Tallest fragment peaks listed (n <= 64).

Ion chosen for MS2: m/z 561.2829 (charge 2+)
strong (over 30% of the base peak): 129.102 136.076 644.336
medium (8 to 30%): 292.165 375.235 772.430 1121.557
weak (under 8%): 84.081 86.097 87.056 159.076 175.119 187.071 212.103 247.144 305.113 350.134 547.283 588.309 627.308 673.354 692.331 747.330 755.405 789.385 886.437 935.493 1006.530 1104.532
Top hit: DAYKPGDSIR - 99%
Elemental formula: C48H76N14O17; Theoretical neutral mass: 1120.5513 Da; Error: -0.0 ppm; Cleavages seen: 7 of 9; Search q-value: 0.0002; Neutral mass: 1120.551 Da
Fragment assignments: {"84.08": "immonium K-17", "86.10": "immonium L/I", "136.08": "immonium Y", "159.08": "a2", "175.12": "y1", "187.07": "b2", "292.17": "int YK", "350.13": "b3", "375.24": "y3", "547.28": "y5", "627.31": "y6-17", "644.34": "y6", "747.33": "b7", "755.41": "y7-17", "772.43": "y7", "935.49": "y8", "1006.53": "y9", "1121.56": "precursor"}

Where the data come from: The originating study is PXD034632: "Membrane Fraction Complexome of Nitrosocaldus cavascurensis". Sample from Candidatus Nitrosocaldus cavascurensis. Sample details: material: cell membrane fraction; medium: freshwater medium with 1 mM ammonium chloride and 1 mM pyruvate; setting: bioreactor batch culture at 68 °C, pH 7.0; extract: n-dodecyl-beta-D-maltoside solubilized membrane proteins, blue-native PAGE gel bands. Cleavage enzyme: trypsin. Spectra from Q Exactive HF. These are deconvoluted peaks, so an ion of higher charge, the precursor included, can appear at its 1+ m/z.